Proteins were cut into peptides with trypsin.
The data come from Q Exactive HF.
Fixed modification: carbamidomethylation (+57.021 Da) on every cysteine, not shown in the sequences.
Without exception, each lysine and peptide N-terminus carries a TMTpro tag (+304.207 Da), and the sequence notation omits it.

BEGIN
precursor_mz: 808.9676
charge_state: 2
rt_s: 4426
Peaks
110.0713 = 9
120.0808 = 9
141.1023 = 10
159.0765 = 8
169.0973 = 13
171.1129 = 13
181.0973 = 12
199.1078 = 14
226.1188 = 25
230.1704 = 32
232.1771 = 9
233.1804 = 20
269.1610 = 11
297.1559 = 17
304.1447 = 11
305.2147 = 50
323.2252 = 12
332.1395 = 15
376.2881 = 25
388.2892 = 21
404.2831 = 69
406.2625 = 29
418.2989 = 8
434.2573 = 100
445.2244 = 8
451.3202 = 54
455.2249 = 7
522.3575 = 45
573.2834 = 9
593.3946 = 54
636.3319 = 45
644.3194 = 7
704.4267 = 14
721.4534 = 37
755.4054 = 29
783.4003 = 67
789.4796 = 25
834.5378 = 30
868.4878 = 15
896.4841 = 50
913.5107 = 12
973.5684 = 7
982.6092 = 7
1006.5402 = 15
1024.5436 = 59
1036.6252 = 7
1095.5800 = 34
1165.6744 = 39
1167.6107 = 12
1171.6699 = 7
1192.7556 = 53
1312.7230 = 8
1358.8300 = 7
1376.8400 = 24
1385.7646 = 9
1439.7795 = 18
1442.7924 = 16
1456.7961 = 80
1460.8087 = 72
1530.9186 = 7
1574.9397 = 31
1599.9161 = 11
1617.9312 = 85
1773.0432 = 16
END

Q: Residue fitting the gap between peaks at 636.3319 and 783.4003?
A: The interval measures 147.0684 and matches phenylalanine (F), residue mass 147.0684.

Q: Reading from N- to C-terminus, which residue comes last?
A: K, lysine.

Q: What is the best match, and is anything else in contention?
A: EW[Oxidation]FLQAAK - 90%

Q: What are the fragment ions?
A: 434.2573 (b1), 783.4003 (b3), 1024.5436 (b5), 593.3946 (y3), 451.3202 (y1), 305.2147 (whole tag), 896.4841 (b4), 636.3319 (b2), 522.3575 (y2), 721.4534 (y4), 1095.5800 (b6), 834.5378 (y5), 755.4054 (a3), 406.2625 (a1), 1006.5402 (b5-H2O), 868.4878 (a4), 704.4267 (y4-NH3), 120.0808 (immonium F)

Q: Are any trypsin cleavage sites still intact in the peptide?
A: The peptide contains none.

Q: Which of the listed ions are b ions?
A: b1, b2, b3, b4, b5 and b6.

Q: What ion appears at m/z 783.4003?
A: m/z 783.4003 corresponds to b3, i.e. the first 3 residues (EWF), charge 1+.